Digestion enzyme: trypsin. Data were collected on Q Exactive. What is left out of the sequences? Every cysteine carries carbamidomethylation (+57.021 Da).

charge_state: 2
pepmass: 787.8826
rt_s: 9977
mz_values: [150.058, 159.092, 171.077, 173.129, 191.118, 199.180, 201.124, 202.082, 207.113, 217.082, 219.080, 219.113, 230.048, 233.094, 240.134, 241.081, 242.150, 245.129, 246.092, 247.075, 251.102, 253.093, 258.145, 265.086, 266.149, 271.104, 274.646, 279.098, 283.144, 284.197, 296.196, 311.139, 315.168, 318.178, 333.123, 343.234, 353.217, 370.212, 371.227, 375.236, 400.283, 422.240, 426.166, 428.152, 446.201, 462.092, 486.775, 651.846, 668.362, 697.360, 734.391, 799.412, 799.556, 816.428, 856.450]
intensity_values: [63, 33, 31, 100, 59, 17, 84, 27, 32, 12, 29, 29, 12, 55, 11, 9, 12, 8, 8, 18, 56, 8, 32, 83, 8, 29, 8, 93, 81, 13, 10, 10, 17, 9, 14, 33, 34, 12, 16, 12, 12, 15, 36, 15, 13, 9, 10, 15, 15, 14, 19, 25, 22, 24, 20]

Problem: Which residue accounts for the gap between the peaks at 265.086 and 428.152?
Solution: The difference is 163.066, which corresponds to tyrosine (Y), residue mass 163.063.

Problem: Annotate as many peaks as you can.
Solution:
y1 +M 150.058
y2 +D 265.086
y3 +Y 428.152
b2 +TV 201.124
b3 +G 258.145
b4 +I 371.227
b8 816.428
y2-H2O 247.075
b3-H2O 240.134
b4-H2O 353.217
b7-NH3 668.362
a2 173.129
a4 343.234
GIL internal 284.197
LSN internal 315.168
SNM internal 333.123
FYD internal 426.166

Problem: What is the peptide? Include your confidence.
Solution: TVGILSNMIAFYDM - confident